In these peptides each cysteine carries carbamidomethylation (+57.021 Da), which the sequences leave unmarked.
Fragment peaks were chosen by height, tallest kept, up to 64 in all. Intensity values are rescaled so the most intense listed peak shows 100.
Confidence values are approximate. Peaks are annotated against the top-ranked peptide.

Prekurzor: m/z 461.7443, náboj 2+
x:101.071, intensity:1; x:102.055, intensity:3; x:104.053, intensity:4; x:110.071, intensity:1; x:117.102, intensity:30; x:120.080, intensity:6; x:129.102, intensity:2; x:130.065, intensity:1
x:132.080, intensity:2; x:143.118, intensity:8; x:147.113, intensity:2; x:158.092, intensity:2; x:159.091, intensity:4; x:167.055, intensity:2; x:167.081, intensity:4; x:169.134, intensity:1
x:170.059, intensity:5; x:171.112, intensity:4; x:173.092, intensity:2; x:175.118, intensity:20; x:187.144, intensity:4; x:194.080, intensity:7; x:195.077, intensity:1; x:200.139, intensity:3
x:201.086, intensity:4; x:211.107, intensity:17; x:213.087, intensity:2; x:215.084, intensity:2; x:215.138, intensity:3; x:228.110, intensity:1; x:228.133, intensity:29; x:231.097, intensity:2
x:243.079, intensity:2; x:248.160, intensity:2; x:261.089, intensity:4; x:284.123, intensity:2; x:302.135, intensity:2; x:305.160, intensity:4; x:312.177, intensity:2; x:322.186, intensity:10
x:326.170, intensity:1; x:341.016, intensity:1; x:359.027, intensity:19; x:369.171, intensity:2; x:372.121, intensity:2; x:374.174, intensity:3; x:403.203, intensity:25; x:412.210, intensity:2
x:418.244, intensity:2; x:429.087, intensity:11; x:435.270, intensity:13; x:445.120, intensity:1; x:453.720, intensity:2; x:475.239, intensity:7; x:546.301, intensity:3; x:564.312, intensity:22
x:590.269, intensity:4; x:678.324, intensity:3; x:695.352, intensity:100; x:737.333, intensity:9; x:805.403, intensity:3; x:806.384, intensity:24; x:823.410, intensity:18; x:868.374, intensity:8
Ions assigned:
| m/z | ion |
|---|---|
| 175.118 | y1 +R |
| 322.186 | y2 +F |
| 435.270 | y3 +L |
| 564.312 | y4 +E |
| 695.352 | y5 +M |
| 823.410 | y6 +Q |
| 412.210 | y6^2 |
| 228.133 | b2 +VQ |
| 158.092 | y1-NH3 |
| 305.160 | y2-NH3 |
| 418.244 | y3-NH3 |
| 546.301 | y4-H2O |
| 678.324 | y5-NH3 |
| 805.403 | y6-H2O |
| 806.384 | y6-NH3 |
| 403.203 | y6-H2O^2 |
| 211.107 | b2-NH3 |
| 200.139 | a2 |
| 243.079 | ME-H2O internal |
| 261.089 | ME internal |
| 374.174 | MEL internal |
| 101.071 | Imm-Q |
| 102.055 | Imm-E |
| 104.053 | Imm-M |
| 120.080 | Imm-F |
Leading candidate: VQMELFR
Estimated confidence: 99%
Mods: none
Elemental formula: C41H67N11O11S
Share of listed intensity explained: 66%
Bond coverage: 6 of 6
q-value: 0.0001
Observed mass: 921.474 Da
Stretches of unproven order: none
Further peaks fit a co-eluting peptide: VAETLMFDYHR [z=3] - b2 171.112, y2 312.177, y3 475.239, y4 590.269, y5 737.333, y6 868.374

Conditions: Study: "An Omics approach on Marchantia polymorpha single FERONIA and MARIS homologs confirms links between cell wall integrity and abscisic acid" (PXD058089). Species: Marchantia polymorpha. Sample conditions: run type: fraction series; material: thallus with rhizoids; pooled conditions: Tak-1, Tak-2, Mpfer-1, Mpmri-1; extract: strong cation exchange fractionation; fraction: SCX fraction 8. The proteins had been digested by trypsin. Mass spectrometer: Q Exactive Plus. Fragmentation method: HCD.